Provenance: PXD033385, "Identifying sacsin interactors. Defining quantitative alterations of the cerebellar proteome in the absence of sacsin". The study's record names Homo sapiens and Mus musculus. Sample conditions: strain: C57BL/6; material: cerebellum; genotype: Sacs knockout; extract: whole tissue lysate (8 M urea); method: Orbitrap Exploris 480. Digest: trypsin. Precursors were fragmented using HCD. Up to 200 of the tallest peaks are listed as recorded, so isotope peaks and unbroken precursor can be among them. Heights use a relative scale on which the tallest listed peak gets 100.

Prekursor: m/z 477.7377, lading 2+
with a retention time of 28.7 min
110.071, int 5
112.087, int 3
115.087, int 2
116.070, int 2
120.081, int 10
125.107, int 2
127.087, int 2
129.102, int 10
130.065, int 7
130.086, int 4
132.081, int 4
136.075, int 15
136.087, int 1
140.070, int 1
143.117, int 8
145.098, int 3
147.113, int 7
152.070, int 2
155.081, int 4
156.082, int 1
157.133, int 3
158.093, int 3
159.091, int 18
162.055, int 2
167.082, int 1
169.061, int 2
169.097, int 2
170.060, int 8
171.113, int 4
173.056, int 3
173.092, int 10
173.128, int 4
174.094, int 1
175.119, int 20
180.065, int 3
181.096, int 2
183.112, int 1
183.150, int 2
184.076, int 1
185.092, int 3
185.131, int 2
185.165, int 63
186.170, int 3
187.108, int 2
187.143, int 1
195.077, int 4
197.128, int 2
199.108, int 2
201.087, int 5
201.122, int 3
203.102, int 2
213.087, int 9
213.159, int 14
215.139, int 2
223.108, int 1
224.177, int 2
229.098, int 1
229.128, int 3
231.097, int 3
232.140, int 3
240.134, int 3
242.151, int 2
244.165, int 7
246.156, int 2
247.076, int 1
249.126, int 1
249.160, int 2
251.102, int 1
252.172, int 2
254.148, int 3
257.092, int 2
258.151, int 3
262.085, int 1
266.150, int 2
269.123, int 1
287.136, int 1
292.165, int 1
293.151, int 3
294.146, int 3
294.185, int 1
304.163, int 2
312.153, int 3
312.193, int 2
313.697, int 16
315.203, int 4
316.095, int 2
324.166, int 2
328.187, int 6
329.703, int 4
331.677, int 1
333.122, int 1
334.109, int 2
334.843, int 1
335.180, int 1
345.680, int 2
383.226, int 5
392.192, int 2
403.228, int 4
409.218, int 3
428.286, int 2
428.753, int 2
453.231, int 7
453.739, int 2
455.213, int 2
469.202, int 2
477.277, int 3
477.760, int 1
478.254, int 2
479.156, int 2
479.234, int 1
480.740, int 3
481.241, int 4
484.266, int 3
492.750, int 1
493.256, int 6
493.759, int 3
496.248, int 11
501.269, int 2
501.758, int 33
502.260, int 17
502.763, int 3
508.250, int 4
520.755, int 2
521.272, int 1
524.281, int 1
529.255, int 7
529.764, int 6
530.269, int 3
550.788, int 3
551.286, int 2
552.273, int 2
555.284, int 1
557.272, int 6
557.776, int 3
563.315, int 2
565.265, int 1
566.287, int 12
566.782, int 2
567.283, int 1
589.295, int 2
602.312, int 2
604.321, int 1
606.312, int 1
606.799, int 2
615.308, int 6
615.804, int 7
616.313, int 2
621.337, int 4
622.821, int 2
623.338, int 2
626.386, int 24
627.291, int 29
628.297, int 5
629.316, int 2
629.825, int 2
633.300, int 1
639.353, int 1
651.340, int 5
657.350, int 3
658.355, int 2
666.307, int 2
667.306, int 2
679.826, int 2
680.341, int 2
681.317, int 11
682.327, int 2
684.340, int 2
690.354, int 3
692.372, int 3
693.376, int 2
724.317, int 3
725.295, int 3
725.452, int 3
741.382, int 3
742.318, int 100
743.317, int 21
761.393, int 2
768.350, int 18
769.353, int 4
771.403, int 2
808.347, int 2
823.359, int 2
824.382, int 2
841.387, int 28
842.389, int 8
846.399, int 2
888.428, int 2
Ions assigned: y1 (175.12) | y2 (246.16) | y3 (409.22) | y4 (496.25) | y5 (627.29) | y6 (742.32) | y7 (841.39) | b2 (213.16) | b3 (328.19) | y1-NH3 (158.09) | y2-NH3 (229.13) | y3-NH3 (392.19) | y6-NH3 (725.30) | a2 (185.17) | internal SY-CO (223.11) | internal DM (247.08) | internal SY (251.10) | internal DMS-H2O (316.10) | internal DMS (334.11) | imm. R-NH3 (112.09) | imm. Y (136.08) | a2 M+1 (186.17) | y5 M+1 (628.30) | y6 M+1 (743.32) | y7 M+1 (842.39)
Possible identities:
* IVDMSYAR | secure
Modifications: none
Formula: C41H67N11O13S
Monoisotopic mass: 953.4641 Da
Share of listed intensity explained: 38%
Cleavages seen: 7 of 7
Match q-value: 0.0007